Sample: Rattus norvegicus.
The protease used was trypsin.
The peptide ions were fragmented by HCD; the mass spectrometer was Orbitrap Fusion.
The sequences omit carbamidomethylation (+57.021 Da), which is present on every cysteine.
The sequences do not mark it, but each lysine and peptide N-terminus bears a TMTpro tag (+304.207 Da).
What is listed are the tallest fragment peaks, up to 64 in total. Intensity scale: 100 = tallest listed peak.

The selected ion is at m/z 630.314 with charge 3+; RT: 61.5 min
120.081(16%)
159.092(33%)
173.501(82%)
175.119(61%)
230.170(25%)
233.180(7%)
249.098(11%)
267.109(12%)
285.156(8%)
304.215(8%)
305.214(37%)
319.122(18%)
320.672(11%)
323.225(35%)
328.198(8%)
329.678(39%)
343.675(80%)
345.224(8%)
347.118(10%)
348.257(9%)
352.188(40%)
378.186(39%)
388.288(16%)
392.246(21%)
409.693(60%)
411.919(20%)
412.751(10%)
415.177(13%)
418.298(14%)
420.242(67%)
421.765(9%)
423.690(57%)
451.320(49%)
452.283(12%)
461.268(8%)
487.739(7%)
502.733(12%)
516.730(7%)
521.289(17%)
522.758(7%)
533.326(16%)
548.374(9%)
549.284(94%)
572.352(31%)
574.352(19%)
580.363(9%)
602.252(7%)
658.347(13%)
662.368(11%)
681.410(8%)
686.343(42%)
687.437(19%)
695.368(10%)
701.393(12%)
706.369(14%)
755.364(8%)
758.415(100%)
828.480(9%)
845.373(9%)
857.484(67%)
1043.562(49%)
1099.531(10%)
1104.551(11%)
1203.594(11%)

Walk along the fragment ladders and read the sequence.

A neutral mass of 1887.920 Da follows from the precursor at m/z 630.314 with charge 3+.

The y ladder begins at 19.018 (water plus a proton) and is read from the C-terminus:
y1 175.119: +156.101 = R
y3 345.224: +170.105 = possibly A + V, or G + L/I (order not shown)
y5 572.352: +227.128 = possibly A + R, or L/I + N, or Q + V (order not shown)
y6 701.393: +129.041 = E
y7 758.415: +57.022 = G
y8 857.484: +99.069 = V
y9 1043.562: +186.078 = W
y10 1203.594: +160.032 = C(+57.02)
The gap from the last y ion to the whole peptide (MH+) is 685.33, which corresponds to a gap, not read here

b series | from N-terminus | start H+ (1.007):
b1 420.242: +419.235 = D with the terminal +304.21
b2 549.284: +129.042 = E
b3 686.343: +137.059 = H

Reading, N- to C-terminus: DEHCWVGE{227.128}{170.105}R (unresolved stretches are given as masses).

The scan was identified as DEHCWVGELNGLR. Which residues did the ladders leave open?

Gap 227.128 -> LN (227.127)
Gap 170.105 -> GL (170.106)
Peptide mass: 1887.922 Da (calculated).

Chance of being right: 0.99
Peak labels: 175.12 y1; 345.22 y3; 572.35 y5; 701.39 y6; 758.42 y7; 857.48 y8; 1043.56 y9; 1203.59 y10; 420.24 b1; 549.28 b2; 686.34 b3; 343.68 b3^2; 423.69 b4^2; 516.73 b5^2; 328.20 y3-NH3; 392.25 a1; 521.29 a2; 658.35 a3; 249.10 int. EH-H2O; 267.11 int. EH; 285.16 int. LNG; 319.12 int. CW-CO; 347.12 int. CW; 159.09 W immonium; 305.21 cleaved tag